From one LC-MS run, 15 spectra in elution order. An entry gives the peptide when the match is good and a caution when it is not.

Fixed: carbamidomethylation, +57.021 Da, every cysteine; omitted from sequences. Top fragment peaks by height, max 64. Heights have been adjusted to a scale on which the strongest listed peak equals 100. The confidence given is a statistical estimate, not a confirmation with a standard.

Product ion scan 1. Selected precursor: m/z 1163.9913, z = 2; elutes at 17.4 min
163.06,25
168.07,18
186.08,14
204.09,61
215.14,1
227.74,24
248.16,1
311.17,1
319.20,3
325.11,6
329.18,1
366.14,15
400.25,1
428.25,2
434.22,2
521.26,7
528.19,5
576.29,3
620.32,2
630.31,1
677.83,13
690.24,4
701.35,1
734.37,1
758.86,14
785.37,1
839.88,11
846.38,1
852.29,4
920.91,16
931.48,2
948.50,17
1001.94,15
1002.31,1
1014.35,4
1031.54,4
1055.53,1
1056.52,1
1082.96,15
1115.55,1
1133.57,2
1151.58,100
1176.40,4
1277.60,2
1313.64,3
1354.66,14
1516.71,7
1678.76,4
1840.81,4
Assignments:
y2 +TK	248.16
y3 +A	319.20
y4 +D	434.22
y5 +S	521.26
y6 +V	620.32
y7 +N	734.37
b2 +IT	215.14
b3 +N	329.18
b4 +V	428.25
b6 +SD	630.31
b7 +A	701.35
b3-18	311.17
b8-17	785.37
a4	400.25
HexNAc-2H2O	168.07
HexNAc-H2O	186.08
HexNAc	204.09
HexHexNAc	366.14
Hex2HexNAc	528.19
Y1(2+)	576.29
Y2(2+)	677.83
Y3(2+)	758.86
Y4(2+)	839.88
Y5(2+)	920.91
Y0	948.50
Y1	1151.58
Y2	1354.66
Y3	1516.71
Y4	1678.76
Y5	1840.81
Match: ITN[Glycan:HexNAc2Hex6]VSDATK (fairly high, 90%)

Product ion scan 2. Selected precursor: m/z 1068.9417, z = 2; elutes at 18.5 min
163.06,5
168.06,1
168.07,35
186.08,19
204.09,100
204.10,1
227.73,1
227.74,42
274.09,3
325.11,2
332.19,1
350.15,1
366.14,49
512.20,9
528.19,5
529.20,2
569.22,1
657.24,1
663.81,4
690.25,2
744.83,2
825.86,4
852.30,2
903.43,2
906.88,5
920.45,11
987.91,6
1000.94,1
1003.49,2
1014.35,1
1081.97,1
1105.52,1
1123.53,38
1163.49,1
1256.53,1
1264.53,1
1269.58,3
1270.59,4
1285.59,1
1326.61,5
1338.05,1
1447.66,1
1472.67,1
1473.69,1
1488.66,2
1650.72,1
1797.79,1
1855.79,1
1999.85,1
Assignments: no assignments
Match: unidentified

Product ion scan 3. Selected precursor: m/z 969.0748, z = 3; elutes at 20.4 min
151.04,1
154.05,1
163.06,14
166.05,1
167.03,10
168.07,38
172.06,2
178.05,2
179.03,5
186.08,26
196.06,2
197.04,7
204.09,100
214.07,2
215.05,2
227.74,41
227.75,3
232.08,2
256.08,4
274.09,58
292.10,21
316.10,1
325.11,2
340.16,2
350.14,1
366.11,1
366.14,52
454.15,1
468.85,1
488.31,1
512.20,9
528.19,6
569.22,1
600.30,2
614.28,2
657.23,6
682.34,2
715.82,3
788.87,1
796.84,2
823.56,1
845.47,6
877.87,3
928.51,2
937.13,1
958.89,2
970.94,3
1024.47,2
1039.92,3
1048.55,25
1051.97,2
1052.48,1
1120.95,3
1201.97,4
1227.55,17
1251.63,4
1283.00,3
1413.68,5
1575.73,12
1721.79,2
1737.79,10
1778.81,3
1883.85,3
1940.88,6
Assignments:
y4	488.31
b6	600.30
b4-18	340.16
b7-17	682.34
HexNAc-2H2O	168.07
HexNAc-H2O	186.08
HexNAc	204.09
NeuAc-H2O	274.09
NeuAc	292.10
HexHexNAc	366.14
HexHexNAcFuc	512.20
Hex2HexNAc	528.19
HexHexNAcNeuAc	657.23
Y0	845.47
Y1	1048.55
Y2	1251.63
Y3	1413.68
Y4	1575.73
Y5	1737.79
Match: AN[Glycan:HexNAc4Hex5Fuc1NeuAc1]ATIEVK (fairly high, 90%)

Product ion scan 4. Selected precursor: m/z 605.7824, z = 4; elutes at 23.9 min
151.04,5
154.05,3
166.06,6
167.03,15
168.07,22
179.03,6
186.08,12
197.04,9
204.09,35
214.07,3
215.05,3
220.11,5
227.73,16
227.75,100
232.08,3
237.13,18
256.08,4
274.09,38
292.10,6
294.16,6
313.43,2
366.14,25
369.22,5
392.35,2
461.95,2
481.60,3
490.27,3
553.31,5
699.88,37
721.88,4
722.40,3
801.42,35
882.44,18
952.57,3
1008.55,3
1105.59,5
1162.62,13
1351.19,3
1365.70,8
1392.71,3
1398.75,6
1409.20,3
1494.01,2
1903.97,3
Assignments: no assignments
Match: not identified

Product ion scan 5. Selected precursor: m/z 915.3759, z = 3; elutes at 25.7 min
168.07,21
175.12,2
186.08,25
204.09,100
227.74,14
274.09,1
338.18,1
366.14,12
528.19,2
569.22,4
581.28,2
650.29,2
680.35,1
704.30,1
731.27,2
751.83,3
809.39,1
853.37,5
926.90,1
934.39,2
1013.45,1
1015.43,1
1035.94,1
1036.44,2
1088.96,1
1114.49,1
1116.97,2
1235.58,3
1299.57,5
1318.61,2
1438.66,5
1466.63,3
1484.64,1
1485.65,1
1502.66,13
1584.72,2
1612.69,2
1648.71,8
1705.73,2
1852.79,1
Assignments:
y1 +R	175.12
y2 +Y	338.18
y4 +GW	581.28
y5 +V	680.35
y6 +E	809.39
y8 +GM[Oxidation]	1013.45
y9 +T	1114.49
HexNAc-2H2O	168.07
HexNAc-H2O	186.08
HexNAc	204.09
HexHexNAc	366.14
Hex2HexNAc	528.19
Y0(2+)	650.29
Y1(2+)	751.83
Y2(2+)	853.37
Y3(2+)	934.39
Y4(2+)	1015.43
Y0	1299.57
Y1	1502.66
Y1+Fuc	1648.71
Y2	1705.73
Match: N[Glycan:HexNAc4Hex3Fuc1]ATGM[Oxidation]EVGWYR (fairly high, 90%)

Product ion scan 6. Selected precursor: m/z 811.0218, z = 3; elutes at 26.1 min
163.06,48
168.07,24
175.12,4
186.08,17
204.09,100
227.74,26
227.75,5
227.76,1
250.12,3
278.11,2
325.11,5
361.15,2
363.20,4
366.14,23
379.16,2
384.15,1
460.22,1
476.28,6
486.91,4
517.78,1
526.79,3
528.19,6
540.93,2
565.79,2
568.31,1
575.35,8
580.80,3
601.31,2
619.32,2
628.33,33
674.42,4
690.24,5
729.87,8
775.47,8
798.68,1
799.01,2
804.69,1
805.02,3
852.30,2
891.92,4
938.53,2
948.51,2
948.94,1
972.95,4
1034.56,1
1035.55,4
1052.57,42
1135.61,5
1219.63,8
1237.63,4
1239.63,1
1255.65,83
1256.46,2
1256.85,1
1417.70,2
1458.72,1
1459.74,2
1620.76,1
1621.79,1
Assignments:
y1 +R	175.12
y3 +ST	363.20
y4 +L	476.28
y5 +V	575.35
y6 +V	674.42
y7 +T	775.47
y8 +Y	938.53
b2 +NY	278.11
b3 +T	379.16
b3-18	361.15
b4-18	460.22
a2	250.12
HexNAc-2H2O	168.07
HexNAc-H2O	186.08
HexNAc	204.09
HexHexNAc	366.14
Y2(3+)	486.91
Y0(2+)	526.79
Hex2HexNAc	528.19
Y3(3+)	540.93
Y1(2+)	628.33
Y2(2+)	729.87
Y4(2+)	891.92
Y5(2+)	972.95
Y0	1052.57
Y1	1255.65
Y2	1458.72
Y2 isotope	1459.74
Match: N[Glycan:HexNAc2Hex6]YTVVLSTR (fairly high, 90%)

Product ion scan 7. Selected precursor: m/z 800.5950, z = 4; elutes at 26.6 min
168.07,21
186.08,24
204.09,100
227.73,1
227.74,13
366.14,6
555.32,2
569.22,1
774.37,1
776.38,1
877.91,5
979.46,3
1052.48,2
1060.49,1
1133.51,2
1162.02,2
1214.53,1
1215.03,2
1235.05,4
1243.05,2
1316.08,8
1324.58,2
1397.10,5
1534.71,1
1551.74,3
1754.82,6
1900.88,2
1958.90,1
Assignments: no assignments
Match: unidentified

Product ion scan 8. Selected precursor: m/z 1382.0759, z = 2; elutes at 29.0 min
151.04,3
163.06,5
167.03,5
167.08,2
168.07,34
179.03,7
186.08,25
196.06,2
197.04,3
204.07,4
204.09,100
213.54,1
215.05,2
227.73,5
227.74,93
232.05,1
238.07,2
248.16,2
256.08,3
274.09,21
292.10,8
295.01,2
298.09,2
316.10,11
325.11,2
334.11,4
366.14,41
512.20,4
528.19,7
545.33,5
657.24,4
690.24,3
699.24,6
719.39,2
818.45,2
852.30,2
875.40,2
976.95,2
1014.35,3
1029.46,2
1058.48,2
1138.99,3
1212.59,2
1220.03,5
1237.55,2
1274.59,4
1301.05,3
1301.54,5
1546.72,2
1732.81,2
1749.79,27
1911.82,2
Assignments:
y2 +TK	248.16
y5 +PSI	545.33
y7 +SS	719.39
y8 +V	818.45
y11 +SCF	1212.59
HexNAc-2H2O	168.07
HexNAc-H2O	186.08
HexNAc	204.09
HexHexNAc	366.14
Hex2HexNAc	528.19
Y1(2+)	875.40
Y2(2+)	976.95
Y4(2+)	1138.99
Y5(2+)	1220.03
Y0	1546.72
Y1	1749.79
Match: GNYSCFVSSPSITK plus an N-glycan near 1216 Da; its composition is open (fairly high, 90%)

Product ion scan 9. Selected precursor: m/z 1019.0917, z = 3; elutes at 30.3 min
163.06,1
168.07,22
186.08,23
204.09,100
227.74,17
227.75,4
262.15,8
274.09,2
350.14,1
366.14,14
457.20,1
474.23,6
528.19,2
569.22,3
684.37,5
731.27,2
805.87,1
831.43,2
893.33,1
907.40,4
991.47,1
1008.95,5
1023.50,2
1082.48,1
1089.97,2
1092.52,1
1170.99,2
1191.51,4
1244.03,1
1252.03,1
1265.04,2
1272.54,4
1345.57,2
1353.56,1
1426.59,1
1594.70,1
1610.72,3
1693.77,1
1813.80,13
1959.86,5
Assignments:
y2 +SR	262.15
y4 +PD	474.23
y6 +PL	684.37
y7 +F	831.43
y8 +C	991.47
y9 +T	1092.52
y4-17	457.20
HexNAc-2H2O	168.07
HexNAc-H2O	186.08
HexNAc	204.09
HexHexNAc	366.14
Hex2HexNAc	528.19
Y0(2+)	805.87
Y1(2+)	907.40
Y2(2+)	1008.95
Y3(2+)	1089.97
Y4(2+)	1170.99
Y5(2+)	1252.03
Y0	1610.72
Y1	1813.80
Y1+Fuc	1959.86
Match: FEN[Glycan:HexNAc4Hex3Fuc1]QTCFPLPDSR (fairly high, 90%)

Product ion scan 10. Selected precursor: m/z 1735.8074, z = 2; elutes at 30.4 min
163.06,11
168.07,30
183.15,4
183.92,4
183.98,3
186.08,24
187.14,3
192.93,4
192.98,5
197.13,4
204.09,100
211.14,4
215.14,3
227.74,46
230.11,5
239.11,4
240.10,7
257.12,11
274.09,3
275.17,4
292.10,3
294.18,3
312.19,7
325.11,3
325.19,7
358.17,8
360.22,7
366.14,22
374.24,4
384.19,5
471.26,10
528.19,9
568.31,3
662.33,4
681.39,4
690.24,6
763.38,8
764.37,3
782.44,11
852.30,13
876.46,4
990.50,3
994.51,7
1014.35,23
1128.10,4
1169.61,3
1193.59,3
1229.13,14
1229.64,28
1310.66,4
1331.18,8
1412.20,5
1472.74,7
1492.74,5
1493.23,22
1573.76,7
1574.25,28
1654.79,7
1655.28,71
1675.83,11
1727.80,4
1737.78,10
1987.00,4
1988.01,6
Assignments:
y2 +QK	275.17
y3 +V	374.24
y5 +CQ	662.33
y6 +T	763.38
y7 +L	876.46
y8 +N	990.50
y13	1472.74
b2 +IT	215.14
b4 +QQ	471.26
b5 +P	568.31
b6 +L	681.39
b7 +T	782.44
b2-18	197.13
b3-18	325.19
a2	187.14
HexNAc-2H2O	168.07
HexNAc-H2O	186.08
HexNAc	204.09
HexHexNAc	366.14
Hex2HexNAc	528.19
Y1(2+)	1229.13
Y4(2+)	1492.74
Y5(2+)	1573.76
internal PL-28	183.15
internal PL	211.14
internal TQ	230.11
internal QQ	257.12
internal PLT-18	294.18
internal PLT	312.19
internal TQQ	358.17
internal PASQ	384.19
Y1(2+) isotope	1229.64
Match: ITQQPLTPASQVNLTCQVQK with an N-glycan of about 1216 Da, composition not settled (fairly high, 90%)

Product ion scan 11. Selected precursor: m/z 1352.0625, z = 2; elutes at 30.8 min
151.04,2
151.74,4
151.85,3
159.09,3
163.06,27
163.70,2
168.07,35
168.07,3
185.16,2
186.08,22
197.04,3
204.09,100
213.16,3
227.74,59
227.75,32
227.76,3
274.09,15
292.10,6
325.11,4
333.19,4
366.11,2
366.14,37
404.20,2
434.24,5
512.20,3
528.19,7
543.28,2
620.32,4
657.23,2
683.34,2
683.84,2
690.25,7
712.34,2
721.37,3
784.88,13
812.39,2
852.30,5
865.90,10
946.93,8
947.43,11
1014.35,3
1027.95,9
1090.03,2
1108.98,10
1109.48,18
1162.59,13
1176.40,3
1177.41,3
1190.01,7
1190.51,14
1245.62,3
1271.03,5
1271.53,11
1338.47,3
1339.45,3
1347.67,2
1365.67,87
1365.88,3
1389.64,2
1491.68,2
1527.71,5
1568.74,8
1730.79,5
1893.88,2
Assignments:
y2 +WK	333.19
y3 +T	434.24
y4 +W	620.32
y5 +T	721.37
b2 +VI	213.16
b5 +NDT	543.28
b6-17	712.34
b7-18	812.39
a2	185.16
HexNAc-2H2O	168.07
HexNAc-H2O	186.08
HexNAc	204.09
HexHexNAc	366.14
Hex2HexNAc	528.19
Y1(2+)	683.34
Y2(2+)	784.88
Y3(2+)	865.90
Y4(2+)	946.93
Y5(2+)	1027.95
Y0	1162.59
Y1	1365.67
Y2	1568.74
Y3	1730.79
Imm-W	159.09
Y1(2+) isotope	683.84
Y4(2+) isotope	947.43
Match: VINDTWTWK plus an N-glycan near 1541 Da; its composition is open (fairly high, 90%)

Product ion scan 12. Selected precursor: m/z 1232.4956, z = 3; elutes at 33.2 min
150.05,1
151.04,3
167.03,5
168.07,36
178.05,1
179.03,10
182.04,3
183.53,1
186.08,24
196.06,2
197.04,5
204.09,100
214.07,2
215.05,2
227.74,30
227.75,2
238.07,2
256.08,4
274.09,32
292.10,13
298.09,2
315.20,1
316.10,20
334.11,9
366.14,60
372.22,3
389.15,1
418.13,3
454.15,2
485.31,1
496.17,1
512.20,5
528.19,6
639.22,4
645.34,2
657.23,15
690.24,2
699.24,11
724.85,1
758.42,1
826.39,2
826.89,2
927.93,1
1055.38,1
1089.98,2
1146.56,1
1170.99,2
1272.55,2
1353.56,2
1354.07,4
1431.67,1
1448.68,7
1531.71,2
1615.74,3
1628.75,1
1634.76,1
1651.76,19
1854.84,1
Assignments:
y3 +PAK	315.20
y4 +G	372.22
y5 +I	485.31
y6 +C	645.34
y7 +L	758.42
y10 +LCD	1146.56
HexNAc-2H2O	168.07
HexNAc-H2O	186.08
HexNAc	204.09
NeuAc-H2O	274.09
NeuAc	292.10
HexHexNAc	366.14
Hex2HexNAc	528.19
HexHexNAcNeuAc	657.23
Y0(2+)	724.85
Y1(2+)	826.39
Y2(2+)	927.93
Y4(2+)	1089.98
Y5(2+)	1170.99
Y0	1448.68
Y1	1651.76
Y2	1854.84
internal LCD	389.15
Y1(2+) isotope	826.89
Match: NSTLCDLCIGPAK carrying about 2246 Da of N-glycan of unsettled composition, taking the precursor as the M+1 isotope peak (fairly high, 90%)

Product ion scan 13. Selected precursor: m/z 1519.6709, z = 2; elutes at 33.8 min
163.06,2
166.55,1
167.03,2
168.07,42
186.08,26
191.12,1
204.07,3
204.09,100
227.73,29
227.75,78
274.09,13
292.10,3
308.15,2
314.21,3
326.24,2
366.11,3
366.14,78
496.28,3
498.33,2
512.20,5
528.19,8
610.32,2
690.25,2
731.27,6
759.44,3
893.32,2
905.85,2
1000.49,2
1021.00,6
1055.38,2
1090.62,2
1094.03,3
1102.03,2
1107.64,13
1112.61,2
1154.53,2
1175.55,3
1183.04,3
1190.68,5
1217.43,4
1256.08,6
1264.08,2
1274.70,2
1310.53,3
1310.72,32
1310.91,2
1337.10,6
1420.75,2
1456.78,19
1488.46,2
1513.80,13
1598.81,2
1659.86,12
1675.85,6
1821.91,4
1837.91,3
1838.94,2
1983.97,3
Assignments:
y4	496.28
y5 +N	610.32
b3 +VLT	314.21
b5 +LA	498.33
b7 +NF	759.44
HexNAc-2H2O	168.07
HexNAc-H2O	186.08
HexNAc	204.09
HexHexNAc	366.14
HexHexNAcFuc	512.20
Hex2HexNAc	528.19
Y5(2+)	1000.49
Y0	1107.64
Y1	1310.72
Y1+Fuc	1456.78
Y2	1513.80
Y2+Fuc	1659.86
Y3	1675.85
Y4	1837.91
Match: VLTLANFTTK plus an N-glycan near 1931 Da; its composition is open (fairly high, 90%)

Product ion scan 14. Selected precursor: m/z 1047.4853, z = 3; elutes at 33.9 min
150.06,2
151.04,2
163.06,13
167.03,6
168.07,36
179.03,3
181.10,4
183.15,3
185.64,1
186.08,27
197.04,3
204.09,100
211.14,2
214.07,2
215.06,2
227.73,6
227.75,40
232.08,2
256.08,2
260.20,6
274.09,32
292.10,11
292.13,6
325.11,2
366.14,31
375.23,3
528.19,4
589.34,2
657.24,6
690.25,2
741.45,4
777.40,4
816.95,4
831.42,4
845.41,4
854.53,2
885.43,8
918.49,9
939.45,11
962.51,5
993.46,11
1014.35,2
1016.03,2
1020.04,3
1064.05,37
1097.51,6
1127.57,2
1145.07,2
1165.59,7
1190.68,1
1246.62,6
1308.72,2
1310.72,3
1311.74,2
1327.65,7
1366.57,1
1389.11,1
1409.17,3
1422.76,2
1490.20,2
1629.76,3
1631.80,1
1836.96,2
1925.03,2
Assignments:
y2 +LK	260.20
y3 +D	375.23
y7	741.45
y8 +L	854.53
y12	1308.72
y13 +N	1422.76
y15(2+) +PI	816.95
b2 +YQ	292.13
HexNAc-2H2O	168.07
HexNAc-H2O	186.08
HexNAc	204.09
HexHexNAc	366.14
Hex2HexNAc	528.19
Y2(3+)	777.40
Y3(3+)	831.42
Y4(3+)	885.43
Y5(3+)	939.45
Y0(2+)	962.51
Y1(2+)	1064.05
Y2(2+)	1165.59
Y3(2+)	1246.62
Y4(2+)	1327.65
internal PI-28	183.15
internal PI	211.14
Match: YQPINSTHELGPLVDLK with an N-glycan of about 1216 Da, composition not settled (fairly high, 90%)

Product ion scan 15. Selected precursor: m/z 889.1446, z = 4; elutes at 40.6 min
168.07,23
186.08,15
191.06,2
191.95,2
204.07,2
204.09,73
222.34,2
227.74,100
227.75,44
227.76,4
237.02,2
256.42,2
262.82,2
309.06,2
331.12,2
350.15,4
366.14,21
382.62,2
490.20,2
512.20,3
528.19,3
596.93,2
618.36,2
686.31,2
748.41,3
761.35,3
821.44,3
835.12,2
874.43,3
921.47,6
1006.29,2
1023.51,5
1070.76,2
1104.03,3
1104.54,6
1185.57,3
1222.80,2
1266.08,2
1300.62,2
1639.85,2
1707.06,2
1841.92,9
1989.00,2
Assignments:
y5	618.36
b4	490.20
b7 +SAL	761.35
b8 +I	874.43
y6-17	748.41
HexNAc-2H2O	168.07
HexNAc-H2O	186.08
HexNAc	204.09
HexHexNAc	366.14
HexHexNAcFuc	512.20
Hex2HexNAc	528.19
Y1(2+)	921.47
Y3(2+)	1104.03
Y5(2+)	1266.08
Y1	1841.92
Y3(2+) isotope	1104.54
Match: MTQESALIFPFLNK with an N-glycan of about 1915 Da, composition not settled (fairly high, 90%)

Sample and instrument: The proteins had been digested by trypsin. The experiment used HCD for fragmentation.